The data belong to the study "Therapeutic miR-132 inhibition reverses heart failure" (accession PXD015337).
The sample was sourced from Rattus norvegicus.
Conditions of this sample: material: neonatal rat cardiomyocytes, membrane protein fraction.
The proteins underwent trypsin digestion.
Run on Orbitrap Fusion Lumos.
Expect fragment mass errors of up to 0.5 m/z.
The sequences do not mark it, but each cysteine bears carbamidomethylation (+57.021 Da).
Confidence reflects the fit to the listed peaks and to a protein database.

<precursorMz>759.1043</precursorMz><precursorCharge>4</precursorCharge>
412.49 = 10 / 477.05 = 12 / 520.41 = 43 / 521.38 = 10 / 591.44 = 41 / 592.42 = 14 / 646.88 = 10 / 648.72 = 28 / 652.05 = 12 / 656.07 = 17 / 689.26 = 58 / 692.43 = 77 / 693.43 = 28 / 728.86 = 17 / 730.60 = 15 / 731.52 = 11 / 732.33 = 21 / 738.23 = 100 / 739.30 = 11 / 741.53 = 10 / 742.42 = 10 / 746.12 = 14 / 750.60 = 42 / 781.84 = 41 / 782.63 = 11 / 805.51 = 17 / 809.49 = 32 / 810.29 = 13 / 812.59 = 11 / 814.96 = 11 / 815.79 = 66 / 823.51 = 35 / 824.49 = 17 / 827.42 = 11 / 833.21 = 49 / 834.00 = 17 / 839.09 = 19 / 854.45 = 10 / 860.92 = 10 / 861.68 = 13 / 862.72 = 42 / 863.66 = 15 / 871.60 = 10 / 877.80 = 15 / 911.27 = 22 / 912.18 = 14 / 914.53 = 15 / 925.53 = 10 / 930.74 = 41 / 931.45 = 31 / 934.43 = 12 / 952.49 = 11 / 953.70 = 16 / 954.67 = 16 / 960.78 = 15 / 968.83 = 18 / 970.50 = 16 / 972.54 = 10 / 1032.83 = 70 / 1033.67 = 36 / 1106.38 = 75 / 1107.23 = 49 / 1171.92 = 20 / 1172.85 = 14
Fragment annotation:
- 520.41: y4+
- 591.44: y5+
- 692.43: y6+
- 823.51: y7+
- 412.49: y7++
- 970.50: y8+
- 656.07: y11++
- 648.72: b11++
- 862.72: b15++
- 911.27: b16++
- 968.83: b17++
- 1032.83: b18++
- 1106.38: b19++
- 1171.92: b20++
- 781.84: b20+++
- 805.51: y7-H2O+
- 934.43: y16++ or y24-H2O+++
- 521.38: y4+ isotope
- 592.42: y5+ isotope
- 693.43: y6+ isotope
- 824.49: y7+ isotope
Interpretation: SQEMVHLVNKEPTETPDQFMTADETR (prob. 90%)
Mods: none; Theoretical neutral mass: 3032.3856 Da; Error: +0.8 ppm; Bond coverage: 9 of 25; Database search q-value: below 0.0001; Species: Rattus norvegicus; Observed mass: 3032.388 Da; Stretches of unproven order: S1-E11, P12-T15, D23-R26